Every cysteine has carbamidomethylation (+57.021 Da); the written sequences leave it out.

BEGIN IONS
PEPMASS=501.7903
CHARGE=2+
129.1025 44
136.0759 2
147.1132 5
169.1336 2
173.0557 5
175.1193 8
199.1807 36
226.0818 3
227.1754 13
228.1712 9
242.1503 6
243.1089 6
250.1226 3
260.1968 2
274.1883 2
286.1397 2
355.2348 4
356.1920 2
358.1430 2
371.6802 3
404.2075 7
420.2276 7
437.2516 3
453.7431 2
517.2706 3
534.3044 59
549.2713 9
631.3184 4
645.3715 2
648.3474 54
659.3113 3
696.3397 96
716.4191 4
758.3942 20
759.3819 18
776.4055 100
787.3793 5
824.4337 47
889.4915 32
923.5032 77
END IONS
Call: ILQNPYVR, near certain
Molecular formula: C46H75N13O12 | Calculated mass: 1001.5658 Da | Share of listed intensity explained: 50% | Bond coverage: 7 of 7 | Source protein: Rab11 family-interacting protein 2-like (LOC113496612, A0A7E5VTP8)
Identified fragments:
- 776.4055: y6
- 534.3044: y4
- 648.3474: y5
- 199.1807: a2
- 889.4915: y7
- 759.3819: y6-NH3
- 227.1754: b2
- 175.1193: y1
- 420.2276: y3-NH3
- 242.1503: LQ internal
- 243.1089: QN internal
- 631.3184: y5-NH3
- 355.2348: b3
- 437.2516: y3
- 274.1883: y2
- 136.0759: immonium Y
- 356.1920: LQN internal

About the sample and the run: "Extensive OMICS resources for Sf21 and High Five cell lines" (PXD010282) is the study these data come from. Species in the dataset: Spodoptera frugiperda and Trichoplusia ni. Proteins were cut into peptides with trypsin. Note that fragments of known charge are reported as if singly charged.